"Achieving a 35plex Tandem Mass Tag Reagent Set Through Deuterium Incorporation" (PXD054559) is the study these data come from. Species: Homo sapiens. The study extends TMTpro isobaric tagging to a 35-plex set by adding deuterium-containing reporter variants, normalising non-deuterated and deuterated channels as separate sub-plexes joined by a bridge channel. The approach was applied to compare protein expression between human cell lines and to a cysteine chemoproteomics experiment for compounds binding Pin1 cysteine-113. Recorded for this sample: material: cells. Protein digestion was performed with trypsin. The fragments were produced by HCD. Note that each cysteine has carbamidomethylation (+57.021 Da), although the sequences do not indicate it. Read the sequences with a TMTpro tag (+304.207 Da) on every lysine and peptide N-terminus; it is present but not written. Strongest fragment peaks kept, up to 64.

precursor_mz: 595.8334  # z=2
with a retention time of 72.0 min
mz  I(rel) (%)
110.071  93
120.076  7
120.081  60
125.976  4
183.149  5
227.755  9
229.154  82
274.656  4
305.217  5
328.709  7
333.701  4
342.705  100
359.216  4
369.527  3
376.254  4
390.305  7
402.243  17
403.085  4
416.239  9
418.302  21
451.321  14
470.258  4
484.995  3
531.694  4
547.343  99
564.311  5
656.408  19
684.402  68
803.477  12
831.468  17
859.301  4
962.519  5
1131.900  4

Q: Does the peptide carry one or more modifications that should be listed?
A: No reportable modification.

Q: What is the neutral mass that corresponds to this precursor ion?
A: A neutral mass of 1189.652 Da follows from (m/z − 1.00728) × 2.

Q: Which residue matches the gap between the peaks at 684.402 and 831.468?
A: The interval measures 147.066 and matches phenylalanine (F), residue mass 147.068.

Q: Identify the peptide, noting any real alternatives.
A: IEHFMPL (0.95)

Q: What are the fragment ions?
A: 110.07 (immonium H); 120.08 (immonium F); 229.15 (y2); 305.22 (whole tag); 390.31 (a1); 416.24 (b4^2); 418.30 (b1); 547.34 (b2); 656.41 (a3); 684.40 (b3); 803.48 (a4); 831.47 (b4); 962.52 (b5)

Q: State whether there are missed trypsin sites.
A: None present.

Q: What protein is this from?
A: AP-1 complex subunit mu-2 (AP1M2, Q9Y6Q5), residues 30 to 36.